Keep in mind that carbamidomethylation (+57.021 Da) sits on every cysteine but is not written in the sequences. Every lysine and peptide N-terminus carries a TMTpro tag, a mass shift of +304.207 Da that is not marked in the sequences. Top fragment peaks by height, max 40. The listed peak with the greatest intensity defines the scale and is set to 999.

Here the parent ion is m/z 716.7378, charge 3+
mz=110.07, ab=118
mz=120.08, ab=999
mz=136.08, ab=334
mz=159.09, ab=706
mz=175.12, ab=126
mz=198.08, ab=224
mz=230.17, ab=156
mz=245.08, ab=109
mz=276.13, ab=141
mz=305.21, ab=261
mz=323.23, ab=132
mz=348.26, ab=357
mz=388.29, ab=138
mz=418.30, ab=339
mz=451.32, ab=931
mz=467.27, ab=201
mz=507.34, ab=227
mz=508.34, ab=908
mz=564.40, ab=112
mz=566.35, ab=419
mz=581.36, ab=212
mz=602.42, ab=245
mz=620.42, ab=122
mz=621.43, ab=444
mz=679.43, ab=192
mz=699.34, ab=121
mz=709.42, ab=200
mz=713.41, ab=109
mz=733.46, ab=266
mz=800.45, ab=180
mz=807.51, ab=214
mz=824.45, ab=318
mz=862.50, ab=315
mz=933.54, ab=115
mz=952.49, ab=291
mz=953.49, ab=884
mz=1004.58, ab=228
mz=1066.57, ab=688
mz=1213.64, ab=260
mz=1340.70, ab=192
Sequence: LYQDELFQWLGK [99%]
Mods: only the fixed ones | Chemical formula: C90[13C]14H156N18[15N]4O26 | Theoretical neutral mass: 2147.1912 Da | Matched intensity: 63% | Order not fixed by the main ion series: none
Interpreted peaks: immonium F 120.08 | immonium Y 136.08 | immonium W 159.09 | internal DE 245.08 | internal FQ 276.13 | whole tag 305.21 | b1 418.30 | y1 451.32 | y2 508.34 | b2 581.36 | y3 621.43 | b3 709.42 | y4 807.51 | b4 824.45 | b5 953.49 | b6 1066.57 | b7 1213.64

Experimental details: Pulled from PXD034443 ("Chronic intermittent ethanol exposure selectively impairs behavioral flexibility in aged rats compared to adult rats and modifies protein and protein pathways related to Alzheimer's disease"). The sample was sourced from Rattus norvegicus. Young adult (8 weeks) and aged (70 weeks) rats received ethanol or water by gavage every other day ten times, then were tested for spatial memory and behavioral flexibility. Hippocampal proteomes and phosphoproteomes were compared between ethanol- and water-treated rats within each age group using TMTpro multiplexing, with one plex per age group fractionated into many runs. Proteolytic enzyme: trypsin. Analysis was carried out on Q Exactive HF.